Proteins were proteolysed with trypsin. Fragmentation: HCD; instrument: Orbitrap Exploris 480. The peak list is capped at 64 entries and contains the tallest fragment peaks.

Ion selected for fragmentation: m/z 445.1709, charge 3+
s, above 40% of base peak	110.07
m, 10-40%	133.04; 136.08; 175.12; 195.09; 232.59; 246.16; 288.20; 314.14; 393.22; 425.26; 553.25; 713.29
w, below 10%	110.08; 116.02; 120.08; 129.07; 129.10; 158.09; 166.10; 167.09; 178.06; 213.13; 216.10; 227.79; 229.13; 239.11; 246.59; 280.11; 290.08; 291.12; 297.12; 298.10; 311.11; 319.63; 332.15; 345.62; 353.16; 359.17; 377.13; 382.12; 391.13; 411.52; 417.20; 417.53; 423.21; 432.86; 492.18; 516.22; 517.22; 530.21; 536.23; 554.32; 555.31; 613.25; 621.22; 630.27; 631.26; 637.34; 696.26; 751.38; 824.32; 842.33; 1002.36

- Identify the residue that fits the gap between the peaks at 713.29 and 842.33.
  The distance between the peaks is 129.04, which fits the residue mass of glutamate (E), 129.04.

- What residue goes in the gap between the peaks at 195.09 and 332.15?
  A residue mass of 137.06, that of histidine (H), matches the observed gap of 137.06.

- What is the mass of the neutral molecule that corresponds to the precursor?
  It comes to 1332.491 Da, via (m/z − 1.00728) × 3.

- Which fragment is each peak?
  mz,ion
110.07,immonium H
175.12,y1
393.22,y3
133.04,immonium C(cam)
553.25,y4
314.14,b3-H2O
246.16,y2
713.29,y5
195.09,b2
332.15,b3
120.08,immonium F
621.22,b5
298.10,HC(cam) internal
391.13,b6(2+)
311.11,b5(2+)
492.18,b4
696.26,y5-NH3
158.09,y1-NH3
536.23,y4-NH3
229.13,y2-NH3
167.09,a2
842.33,y6
290.08,C(cam)E internal
1002.36,y7
824.32,y6-H2O
246.59,b4(2+)
382.12,b6-H2O(2+)

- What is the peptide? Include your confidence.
  #1 GHHC(cam)EC(cam)C(cam)FAR (99%)

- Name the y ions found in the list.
  y1, y2, y3, y4, y5, y6 and y7.

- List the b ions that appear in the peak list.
  b2, b3, b4, b5 and b6.

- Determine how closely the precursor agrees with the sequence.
  m/z (calc) = 445.1710; error = -0.1 ppm.